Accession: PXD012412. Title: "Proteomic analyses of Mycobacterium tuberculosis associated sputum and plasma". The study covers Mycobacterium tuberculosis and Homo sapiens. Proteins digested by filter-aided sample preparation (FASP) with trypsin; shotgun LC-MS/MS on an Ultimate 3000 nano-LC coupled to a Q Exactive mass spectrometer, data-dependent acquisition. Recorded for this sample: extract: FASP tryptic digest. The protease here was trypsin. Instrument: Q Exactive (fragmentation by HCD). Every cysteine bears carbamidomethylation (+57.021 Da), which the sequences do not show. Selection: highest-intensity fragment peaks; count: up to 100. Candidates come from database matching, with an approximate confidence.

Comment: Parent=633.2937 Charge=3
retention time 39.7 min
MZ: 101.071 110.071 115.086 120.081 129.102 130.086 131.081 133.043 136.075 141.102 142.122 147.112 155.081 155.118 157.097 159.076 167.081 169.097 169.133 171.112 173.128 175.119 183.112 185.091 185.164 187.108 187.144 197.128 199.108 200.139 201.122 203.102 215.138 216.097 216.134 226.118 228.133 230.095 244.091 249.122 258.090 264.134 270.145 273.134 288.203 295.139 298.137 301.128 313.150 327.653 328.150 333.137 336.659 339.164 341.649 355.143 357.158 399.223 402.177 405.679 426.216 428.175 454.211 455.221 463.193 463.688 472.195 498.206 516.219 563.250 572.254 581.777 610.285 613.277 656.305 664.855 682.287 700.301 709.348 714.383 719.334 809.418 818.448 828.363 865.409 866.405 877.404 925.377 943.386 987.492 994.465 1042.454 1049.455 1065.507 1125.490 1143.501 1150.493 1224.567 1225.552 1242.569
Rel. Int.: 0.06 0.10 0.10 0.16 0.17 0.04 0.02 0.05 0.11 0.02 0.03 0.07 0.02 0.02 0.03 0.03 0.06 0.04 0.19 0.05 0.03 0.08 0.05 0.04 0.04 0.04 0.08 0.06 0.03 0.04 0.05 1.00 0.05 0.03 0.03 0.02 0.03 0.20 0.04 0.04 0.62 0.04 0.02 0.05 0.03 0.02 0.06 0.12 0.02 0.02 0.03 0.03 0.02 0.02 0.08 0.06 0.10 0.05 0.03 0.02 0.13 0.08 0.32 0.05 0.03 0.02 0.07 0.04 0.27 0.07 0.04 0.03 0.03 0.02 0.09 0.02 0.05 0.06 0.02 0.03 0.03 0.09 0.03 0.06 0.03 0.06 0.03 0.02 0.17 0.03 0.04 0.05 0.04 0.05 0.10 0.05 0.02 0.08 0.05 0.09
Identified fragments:
203.102  y2 +PS
399.223  y4 +PV
656.305  y6 +PC
301.128  b2 +HY
402.177  b3 +T
516.219  b4 +N
700.301  b6 +PS
828.363  b7 +Q
943.386  b8 +D
472.195  b8^2+
1042.454  b9 +V
1143.501  b10 +T
572.254  b10^2+
1242.569  b11 +V
185.091  y2-H2O
498.206  b4-H2O
298.137  b5-H2O^2+
682.287  b6-H2O
341.649  b6-H2O^2+
405.679  b7-H2O^2+
925.377  b8-H2O
463.193  b8-H2O^2+
463.688  b8-NH3^2+
1125.490  b10-H2O
563.250  b10-H2O^2+
1224.567  b11-H2O
1225.552  b11-NH3
273.134  a2
169.133  internal VP-CO
173.128  internal VT-CO
183.112  internal VT-H2O
197.128  internal VP
201.122  internal VT
216.097  internal TN
230.095  internal PC-CO
244.091  internal QD
258.090  internal PC
295.139  internal TNP-H2O
313.150  internal TNP
355.143  internal PCP
357.158  internal VPC
428.175  internal PSQD
454.211  internal VPCP
101.071  Imm-Q
110.071  Imm-H
133.043  Imm-C(cam)
136.075  Imm-Y
Best candidate: HYTNPSQDVTVPCPVPS
Probability correct: 0.99
PTMs: only the fixed ones; Chemical formula: C82H124N22O28S; Share of listed intensity explained: 68%; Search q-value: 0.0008; From protein: Immunoglobulin heavy constant alpha 1 (IGHA1, P01876); Precursor neutral mass: 1896.859 Da; Stretches of unproven order: H1-Y2, P5-S6, P12-C13, P14-V15, P16-S17